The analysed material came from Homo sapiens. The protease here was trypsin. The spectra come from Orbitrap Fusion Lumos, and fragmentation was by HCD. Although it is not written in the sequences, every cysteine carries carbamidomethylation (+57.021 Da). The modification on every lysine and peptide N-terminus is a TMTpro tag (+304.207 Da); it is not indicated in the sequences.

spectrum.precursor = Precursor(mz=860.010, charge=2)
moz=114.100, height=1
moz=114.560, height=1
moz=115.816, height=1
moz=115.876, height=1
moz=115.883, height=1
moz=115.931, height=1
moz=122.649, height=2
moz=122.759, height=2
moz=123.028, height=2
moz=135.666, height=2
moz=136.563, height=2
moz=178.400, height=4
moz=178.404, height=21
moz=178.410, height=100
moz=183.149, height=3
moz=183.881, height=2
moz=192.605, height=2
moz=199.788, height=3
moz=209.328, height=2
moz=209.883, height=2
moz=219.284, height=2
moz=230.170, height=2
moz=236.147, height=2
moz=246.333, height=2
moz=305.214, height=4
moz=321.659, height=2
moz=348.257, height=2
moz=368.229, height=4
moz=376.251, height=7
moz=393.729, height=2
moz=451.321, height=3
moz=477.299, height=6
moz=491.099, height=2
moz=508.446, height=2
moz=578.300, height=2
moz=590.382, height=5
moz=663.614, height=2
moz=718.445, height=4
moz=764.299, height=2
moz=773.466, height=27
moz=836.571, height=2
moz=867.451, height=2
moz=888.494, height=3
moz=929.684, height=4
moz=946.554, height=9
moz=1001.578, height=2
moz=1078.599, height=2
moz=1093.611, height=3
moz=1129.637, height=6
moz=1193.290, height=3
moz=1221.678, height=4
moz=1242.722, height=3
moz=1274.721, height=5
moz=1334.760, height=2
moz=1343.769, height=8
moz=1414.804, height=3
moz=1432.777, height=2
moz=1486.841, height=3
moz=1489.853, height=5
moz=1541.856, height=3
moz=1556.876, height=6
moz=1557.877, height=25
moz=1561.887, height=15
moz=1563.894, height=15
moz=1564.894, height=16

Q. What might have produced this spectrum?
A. ATIQLDFQLPIR
Confidence: 99%

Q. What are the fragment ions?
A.
305.214  whole tag
348.257  a1
368.229  y3-NH3
376.251  b1
477.299  b2
590.382  b3
718.445  b4
773.466  y6
888.494  y7
946.554  b6
1001.578  y8
1093.611  b7
1129.637  y9
1221.678  b8
1242.722  y10
1334.760  b9
1343.769  y11